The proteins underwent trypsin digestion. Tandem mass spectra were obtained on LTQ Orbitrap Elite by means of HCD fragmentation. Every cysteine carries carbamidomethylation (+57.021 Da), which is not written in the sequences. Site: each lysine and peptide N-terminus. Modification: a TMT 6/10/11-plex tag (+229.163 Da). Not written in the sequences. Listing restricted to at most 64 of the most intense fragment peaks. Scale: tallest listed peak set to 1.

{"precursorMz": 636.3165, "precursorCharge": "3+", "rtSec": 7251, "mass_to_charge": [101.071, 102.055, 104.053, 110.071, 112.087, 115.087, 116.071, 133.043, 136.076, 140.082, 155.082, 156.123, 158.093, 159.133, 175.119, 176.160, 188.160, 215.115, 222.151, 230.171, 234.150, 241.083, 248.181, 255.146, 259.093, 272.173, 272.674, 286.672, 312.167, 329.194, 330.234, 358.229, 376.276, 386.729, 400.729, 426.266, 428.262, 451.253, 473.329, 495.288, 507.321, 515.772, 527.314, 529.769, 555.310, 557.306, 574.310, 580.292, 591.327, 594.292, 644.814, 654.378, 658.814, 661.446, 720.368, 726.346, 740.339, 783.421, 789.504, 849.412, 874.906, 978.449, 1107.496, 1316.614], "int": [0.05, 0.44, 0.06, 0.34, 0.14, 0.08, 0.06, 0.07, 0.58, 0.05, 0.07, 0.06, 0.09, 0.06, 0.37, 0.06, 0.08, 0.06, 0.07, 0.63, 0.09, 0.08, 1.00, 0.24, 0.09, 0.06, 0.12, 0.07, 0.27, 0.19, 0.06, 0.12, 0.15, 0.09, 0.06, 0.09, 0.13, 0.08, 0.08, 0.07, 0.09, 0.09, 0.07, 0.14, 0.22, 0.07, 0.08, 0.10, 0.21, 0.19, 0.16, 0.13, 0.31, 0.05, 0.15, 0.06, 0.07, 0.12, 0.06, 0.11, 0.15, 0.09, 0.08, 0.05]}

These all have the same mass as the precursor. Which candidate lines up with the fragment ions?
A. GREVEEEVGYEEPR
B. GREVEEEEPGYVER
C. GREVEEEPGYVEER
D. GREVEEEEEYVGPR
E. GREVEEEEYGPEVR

Answer: D

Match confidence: 99%
Fragment matches: 230.17 = cleaved tag; 136.08 = immonium Y; 102.06 = immonium E; 175.12 = y(1); 658.81 = b(9)(2+); 312.17 = y(3)-NH3; 255.15 = y(2)-NH3; 555.31 = b(3)-NH3; 591.33 = y(5); 329.19 = y(3); 594.29 = b(8)(2+); 720.37 = y(6); 112.09 = immonium R-NH3; 529.77 = b(7)(2+); 654.38 = b(4)-NH3; 428.26 = y(4); 783.42 = b(5)-NH3; 849.41 = y(7); 426.27 = b(2)-NH3; 259.09 = int(EE); 158.09 = y(1)-NH3; 978.45 = y(8); 1107.50 = y(9); 241.08 = int(EE-H2O); 286.67 = b(3)(2+); 740.34 = b(10)(2+); 155.08 = int(GP); 222.15 = b(2)(2+); 272.17 = y(2); 400.73 = b(5)(2+); 1316.61 = b(9)